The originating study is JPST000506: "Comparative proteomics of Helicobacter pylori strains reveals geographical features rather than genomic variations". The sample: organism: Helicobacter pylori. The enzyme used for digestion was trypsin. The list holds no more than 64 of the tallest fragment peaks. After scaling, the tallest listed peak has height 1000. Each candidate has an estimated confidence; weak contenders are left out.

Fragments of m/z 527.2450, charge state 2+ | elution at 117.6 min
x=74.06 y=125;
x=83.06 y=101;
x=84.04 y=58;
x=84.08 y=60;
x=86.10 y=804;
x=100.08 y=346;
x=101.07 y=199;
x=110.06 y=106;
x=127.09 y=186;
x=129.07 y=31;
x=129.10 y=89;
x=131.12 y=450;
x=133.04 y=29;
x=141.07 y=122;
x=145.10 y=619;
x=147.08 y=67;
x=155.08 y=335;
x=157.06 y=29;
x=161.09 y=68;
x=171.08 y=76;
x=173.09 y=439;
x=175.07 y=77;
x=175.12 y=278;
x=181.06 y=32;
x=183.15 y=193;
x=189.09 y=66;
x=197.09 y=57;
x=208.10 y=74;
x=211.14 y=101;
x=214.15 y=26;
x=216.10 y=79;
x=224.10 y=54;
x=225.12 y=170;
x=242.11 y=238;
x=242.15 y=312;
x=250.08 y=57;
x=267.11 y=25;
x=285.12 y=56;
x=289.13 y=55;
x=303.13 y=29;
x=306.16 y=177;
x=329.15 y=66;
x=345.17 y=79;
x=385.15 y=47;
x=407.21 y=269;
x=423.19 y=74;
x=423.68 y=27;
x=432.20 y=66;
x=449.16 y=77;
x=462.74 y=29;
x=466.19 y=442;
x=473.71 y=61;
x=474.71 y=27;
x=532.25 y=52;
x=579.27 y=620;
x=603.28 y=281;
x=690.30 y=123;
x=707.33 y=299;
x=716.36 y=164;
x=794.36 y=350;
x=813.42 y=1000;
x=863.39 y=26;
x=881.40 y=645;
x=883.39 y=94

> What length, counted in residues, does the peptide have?
The peptide is 9 residues long.

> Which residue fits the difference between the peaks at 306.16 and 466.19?
The gap comes to 160.03. The residue that fits is cysteine (C) with carbamidomethylation, residue mass 160.03.

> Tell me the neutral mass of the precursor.
1052.475 Da, where the mass equals 2 times (m/z − 1.00728).

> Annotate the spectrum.
y1 (175.12), y2 (306.16), y3 (466.19), y4 (579.27), y5 (707.33), y6 (794.36), y7 (881.40), b2 (173.09), y2-NH3 (289.13), y3-NH3 (449.16), y5-NH3 (690.30), y7-H2O (863.39), y7-H2O++ (432.20), b2-H2O (155.08), b3-H2O (242.11), b4-H2O (329.15), a2 (145.10), internal SS-CO (147.08), internal SS-H2O (157.06), internal TS-CO (161.09), internal TS-H2O (171.08), internal SS (175.07), internal TS (189.09), internal QL-CO (214.15), internal SQ (216.10), internal QL (242.15), internal SSQ-H2O (285.12), internal SSQ (303.13), immonium T (74.06), immonium Q-NH3 (84.04), immonium L/I (86.10), immonium Q (101.07), immonium C(cam) (133.04)

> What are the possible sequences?
ATSSQLC[Carbamidomethyl]MR
Conf.: near certain

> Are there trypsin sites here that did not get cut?
None were missed.